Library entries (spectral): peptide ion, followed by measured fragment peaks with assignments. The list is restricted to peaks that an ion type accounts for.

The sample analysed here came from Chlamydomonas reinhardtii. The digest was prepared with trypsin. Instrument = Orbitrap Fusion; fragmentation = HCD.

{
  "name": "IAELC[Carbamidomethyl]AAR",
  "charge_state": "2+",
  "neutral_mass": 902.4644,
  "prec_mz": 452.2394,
  "Mz": [143.082,157.134,175.119,185.128,201.087,239.115,246.156,314.171,317.193,443.234,477.223,590.307,719.350,790.387],
  "intensity": [7,55,36,39,11,7,10,23,16,29,32,51,100,84],
  "annotation": ["int. AA","a2","y1","b2","int. AE","y4^2","y2","b3","y3","precursor-18^2","y4","y5","y6","y7"]
}
Conf.: high